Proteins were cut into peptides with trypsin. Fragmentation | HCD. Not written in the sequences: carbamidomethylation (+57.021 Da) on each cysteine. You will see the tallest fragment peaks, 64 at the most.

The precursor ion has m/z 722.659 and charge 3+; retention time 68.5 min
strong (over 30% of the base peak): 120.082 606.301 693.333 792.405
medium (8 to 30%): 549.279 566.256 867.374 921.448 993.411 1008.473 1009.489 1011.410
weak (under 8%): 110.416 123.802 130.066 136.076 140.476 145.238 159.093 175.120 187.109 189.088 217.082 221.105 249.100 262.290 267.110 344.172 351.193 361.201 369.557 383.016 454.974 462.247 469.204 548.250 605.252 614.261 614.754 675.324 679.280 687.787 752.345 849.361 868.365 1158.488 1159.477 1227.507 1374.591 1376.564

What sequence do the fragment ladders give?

A neutral mass of 2164.955 Da follows from the precursor at m/z 722.659 with charge 3+.

Here is the y series, read from the C-terminus and starting from water plus a proton (19.018):
y1 175.120: +156.102 = R
y2 361.201: +186.081 = W
y3 462.247: +101.046 = T
y4 549.279: +87.032 = S
y5 606.301: +57.022 = G
y6 693.333: +87.032 = S
y7 792.405: +99.072 = V
y8 921.448: +129.043 = E
y9 1008.473: +87.025 = S
From the final y ion to the whole peptide (MH+): 1157.49 = residues not identified by this step

We read the b series from the N-terminus, starting from a proton (1.007):
b2 267.110: +266.103 = possibly E + H (order not shown)
b 566.256: +299.146 = possibly L/I + W (order not shown)
b 752.345: +186.089 = W
b 867.374: +115.029 = D
b 1011.410: +144.036 = possibly G + S (order not shown)
b 1158.488: +147.078 = F

Putting the steps together: {266.103}{299.146}WD{144.036}FSEVSGSTWR. This is not a full sequence.

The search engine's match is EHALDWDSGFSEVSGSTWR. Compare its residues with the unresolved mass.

266.103 Da is EH, whose residues add up to 266.102.
299.146 Da is ALD, whose residues add up to 299.148.
144.036 Da is SG, whose residues add up to 144.053.
The peptide's calculated mass is 2164.945 Da.

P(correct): 99%
Assigned peaks: y6 693.333; y7 792.405; y5 606.301; imm. F 120.082; y9 1008.473; b9 1011.410; b5 566.256; y8 921.448; b9-H2O 993.411; y4 549.279; b7 867.374; SE internal 217.082; b10 1158.488; b5-H2O 548.250; b2 267.110; b2-H2O 249.100; imm. W 159.093; b11-H2O++ 614.261; b6 752.345; b11-H2O 1227.507; b7-H2O 849.361; y6-H2O 675.324; y2-NH3 344.172; y3 462.247; b12++ 687.787; VS internal 187.109; y2 361.201; ST internal 189.088; y1 175.120